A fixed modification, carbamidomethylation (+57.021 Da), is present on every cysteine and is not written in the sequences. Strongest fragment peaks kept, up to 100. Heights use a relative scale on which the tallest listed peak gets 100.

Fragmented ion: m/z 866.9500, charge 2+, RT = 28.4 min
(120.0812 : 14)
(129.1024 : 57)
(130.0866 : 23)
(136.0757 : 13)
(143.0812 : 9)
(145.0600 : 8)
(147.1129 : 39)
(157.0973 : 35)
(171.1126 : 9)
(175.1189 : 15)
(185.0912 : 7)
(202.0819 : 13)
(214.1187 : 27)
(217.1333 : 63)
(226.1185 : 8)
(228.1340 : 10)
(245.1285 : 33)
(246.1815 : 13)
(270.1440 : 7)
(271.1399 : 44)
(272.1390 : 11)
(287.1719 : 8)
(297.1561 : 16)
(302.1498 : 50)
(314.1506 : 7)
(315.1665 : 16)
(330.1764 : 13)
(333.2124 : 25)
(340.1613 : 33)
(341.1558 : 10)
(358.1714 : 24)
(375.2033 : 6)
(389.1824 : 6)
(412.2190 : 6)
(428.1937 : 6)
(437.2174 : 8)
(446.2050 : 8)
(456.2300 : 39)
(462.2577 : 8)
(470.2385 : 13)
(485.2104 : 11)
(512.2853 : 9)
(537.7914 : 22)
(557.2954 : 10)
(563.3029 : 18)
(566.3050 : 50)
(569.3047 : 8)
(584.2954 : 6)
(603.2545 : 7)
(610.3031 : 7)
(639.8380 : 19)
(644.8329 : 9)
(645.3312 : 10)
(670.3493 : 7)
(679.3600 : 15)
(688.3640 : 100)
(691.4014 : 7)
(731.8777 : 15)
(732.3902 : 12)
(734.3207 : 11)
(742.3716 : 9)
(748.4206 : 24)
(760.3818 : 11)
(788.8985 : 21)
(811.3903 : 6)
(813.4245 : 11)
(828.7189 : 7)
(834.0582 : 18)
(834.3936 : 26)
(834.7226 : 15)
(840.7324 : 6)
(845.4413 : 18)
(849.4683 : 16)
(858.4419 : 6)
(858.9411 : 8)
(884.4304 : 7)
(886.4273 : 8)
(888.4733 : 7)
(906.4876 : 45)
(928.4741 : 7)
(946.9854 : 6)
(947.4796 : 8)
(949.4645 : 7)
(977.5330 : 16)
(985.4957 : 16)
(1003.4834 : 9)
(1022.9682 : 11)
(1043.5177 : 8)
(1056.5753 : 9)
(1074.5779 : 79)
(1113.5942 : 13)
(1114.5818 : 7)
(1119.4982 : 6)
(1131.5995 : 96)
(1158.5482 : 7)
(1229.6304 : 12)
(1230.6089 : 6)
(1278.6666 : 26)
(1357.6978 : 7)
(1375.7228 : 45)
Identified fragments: y(14)^2 at 688.36, y(12) at 1131.60, y(11) at 1074.58, int. PF-CO at 217.13, a(1) at 129.10, y(12)^2 at 566.31, int. PFG at 302.15, y(9) at 906.49, y(14) at 1375.72, b(3) at 271.14, y(1) at 147.11, b(1) at 157.10, int. PF at 245.13, b(4)-H2O at 340.16, b(2) at 214.12, y(13) at 1278.67, y(3) at 333.21, y(7) at 748.42, b(4) at 358.17, y(1)-NH3 at 130.09, y(11)^2 at 537.79, y(17)^2 at 788.90, y(13)^2 at 639.84, y(5) at 563.30, y(8) at 849.47, y(10) at 977.53, y(14)-H2O^2 at 679.36, y(15)^2 at 731.88, imm. F at 120.08, y(2) at 246.18, y(12)-H2O at 1113.59, int. GGS at 202.08, int. PFGPA at 470.24, a(4) at 330.18, y(12)-H2O^2 at 557.30, y(11)-H2O at 1056.58, int. PAGTGK at 512.29, b(5)-H2O at 437.22, int. TGK at 287.17, int. GPA at 226.12, y(4) at 462.26, int. GS at 145.06, y(6) at 691.40, y(9)-H2O at 888.47, int. SP at 185.09, y(12)-NH3 at 1114.58, b(10) at 884.43, int. GSPF at 389.18
Proposed peptides:
1. [Carbamyl]-LGGSPFGPAGTGKTESVK - 0.99
Molecular formula: C75H121N21O26; Monoisotopic mass: 1731.8792 Da; Mass error: +3.6 ppm; Share of listed intensity explained: 70%; Species: Homo sapiens; Stretches of unproven order: none

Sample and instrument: The sample material stems from Homo sapiens. The sample: material: lung tissue; clinical group: lung squamous cell carcinoma tumor; method: label-free LC-MS/MS, Q Exactive, basic reversed-phase fractionation; fraction: bRPLC fraction 06. Proteins were cut into peptides with trypsin. Ion dissociation was performed by HCD.